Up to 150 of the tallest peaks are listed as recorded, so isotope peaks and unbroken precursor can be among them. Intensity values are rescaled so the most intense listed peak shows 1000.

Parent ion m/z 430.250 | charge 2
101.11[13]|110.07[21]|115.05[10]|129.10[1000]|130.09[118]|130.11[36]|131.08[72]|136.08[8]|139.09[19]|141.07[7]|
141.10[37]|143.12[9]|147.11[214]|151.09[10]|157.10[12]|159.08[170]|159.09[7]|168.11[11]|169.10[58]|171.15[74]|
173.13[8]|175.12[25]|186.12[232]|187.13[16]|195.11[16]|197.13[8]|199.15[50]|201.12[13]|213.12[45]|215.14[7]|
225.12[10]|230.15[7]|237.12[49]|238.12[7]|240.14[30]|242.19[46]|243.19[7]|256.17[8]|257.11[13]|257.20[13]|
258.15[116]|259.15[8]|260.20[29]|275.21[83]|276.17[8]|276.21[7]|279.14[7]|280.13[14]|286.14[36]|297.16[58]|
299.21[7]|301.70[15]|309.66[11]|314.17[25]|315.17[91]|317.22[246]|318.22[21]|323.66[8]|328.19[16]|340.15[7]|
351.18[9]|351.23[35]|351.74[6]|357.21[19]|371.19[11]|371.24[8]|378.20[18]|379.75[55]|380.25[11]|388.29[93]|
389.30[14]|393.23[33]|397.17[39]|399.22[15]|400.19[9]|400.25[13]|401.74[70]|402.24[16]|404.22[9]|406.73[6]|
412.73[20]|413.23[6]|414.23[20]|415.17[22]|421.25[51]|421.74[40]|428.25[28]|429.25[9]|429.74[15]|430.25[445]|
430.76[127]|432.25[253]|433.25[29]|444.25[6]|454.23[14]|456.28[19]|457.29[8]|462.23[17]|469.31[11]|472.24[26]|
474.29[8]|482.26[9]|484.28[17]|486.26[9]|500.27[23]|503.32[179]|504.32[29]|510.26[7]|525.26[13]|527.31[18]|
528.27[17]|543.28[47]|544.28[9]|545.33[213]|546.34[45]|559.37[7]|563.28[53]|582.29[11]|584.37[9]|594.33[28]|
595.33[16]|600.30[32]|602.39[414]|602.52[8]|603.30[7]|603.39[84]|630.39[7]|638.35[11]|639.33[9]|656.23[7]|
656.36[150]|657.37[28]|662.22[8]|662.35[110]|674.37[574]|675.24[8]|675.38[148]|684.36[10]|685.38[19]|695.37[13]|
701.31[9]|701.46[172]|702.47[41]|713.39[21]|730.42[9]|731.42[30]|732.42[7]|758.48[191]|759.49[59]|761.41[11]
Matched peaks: 147.11 (y(1) +K), 317.22 (y(3) +LG), 432.25 (y(4) +D), 299.21 (b(3) +VAK), 428.25 (b(4) +E), 543.28 (b(5) +D), 656.36 (b(6) +L), 713.39 (b(7) +G), 129.10 (y(1)-H2O), 130.09 (y(1)-NH3), 186.12 (y(2)-H2O), 414.23 (y(4)-H2O), 638.35 (b(6)-H2O), 639.33 (b(6)-NH3), 695.37 (b(7)-H2O), 143.12 (a(2)), 430.25 (parent²⁺), 101.11 (imm(K)), 130.11 (y(1)-H2O 13C), 187.13 (y(2)-H2O 13C), 318.22 (y(3) 13C), 433.25 (y(4) 13C), 544.28 (b(5) 13C), 657.37 (b(6) 13C)
Candidate: VAKEDLGK (prob. 90%)
PTMs: none
Formula: C37H66N10O13
Bond coverage: 5 of 7
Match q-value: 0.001
Protein: RNA-binding protein KhpA (khpA, Q72DU1)
Protein positions: 37-44
Species: Nitratidesulfovibrio vulgaris
Neutral mass: 858.485 Da

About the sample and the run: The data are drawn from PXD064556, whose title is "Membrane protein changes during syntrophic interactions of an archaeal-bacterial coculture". Organisms in this study: Nitratidesulfovibrio vulgaris str. Hildenborough and Methanococcus maripaludis S2. Conditions of this sample: material: whole cells; medium: CCMA medium, anaerobic, 37 °C; time: stationary phase. Enzyme: trypsin. Run on Orbitrap Exploris 480, fragmented with HCD.